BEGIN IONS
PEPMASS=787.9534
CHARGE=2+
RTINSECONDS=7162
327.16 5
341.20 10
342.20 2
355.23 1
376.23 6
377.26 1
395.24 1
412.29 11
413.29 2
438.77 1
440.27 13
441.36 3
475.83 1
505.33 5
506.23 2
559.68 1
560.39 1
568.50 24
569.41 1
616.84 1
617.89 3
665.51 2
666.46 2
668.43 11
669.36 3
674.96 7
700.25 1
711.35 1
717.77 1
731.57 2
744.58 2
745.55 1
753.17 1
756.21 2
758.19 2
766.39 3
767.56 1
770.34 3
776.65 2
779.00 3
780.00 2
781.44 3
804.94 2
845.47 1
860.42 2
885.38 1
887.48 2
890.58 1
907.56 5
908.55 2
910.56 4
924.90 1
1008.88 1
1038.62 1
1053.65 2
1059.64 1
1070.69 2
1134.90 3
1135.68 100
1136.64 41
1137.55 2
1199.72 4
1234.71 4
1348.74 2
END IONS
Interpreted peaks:
376.23,y1 +K(+229.16)
505.33,y2 +E
668.43,y3 +Y
781.44,y4 +L
910.56,y5 +E
1135.68,y7 +PQ
568.50,y7²⁺
1234.71,y8 +V
617.89,y8²⁺
674.96,y9²⁺ +N
341.20,b3 +ILN
440.27,b4 +V
665.51,b6 +PQ
907.56,b8 +EL
1070.69,b9 +Y
1199.72,b10 +E
412.29,a4
766.39,a7
779.00,prec-H2O²⁺
377.26,y1 isotope
441.36,b4 isotope
506.23,y2 isotope
669.36,y3 isotope
908.55,b8 isotope
1136.64,y7 isotope
Call: ILNVPQELYEK(+229.16) (prob. 0.99)
Calculated mass: 1573.8918 Da
Source protein: Acetyl-CoA carboxylase 1 (ACACA, Q13085)
Protein positions: 278-288
Protein's organism: Homo sapiens

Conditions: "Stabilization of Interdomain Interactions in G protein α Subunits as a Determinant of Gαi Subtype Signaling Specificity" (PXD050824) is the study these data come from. The sample was obtained from Homo sapiens. The proteins underwent trypsin digestion. The spectra come from Orbitrap Fusion, and fragmentation was by CID. Fragment m/z values are accurate only to about 0.5.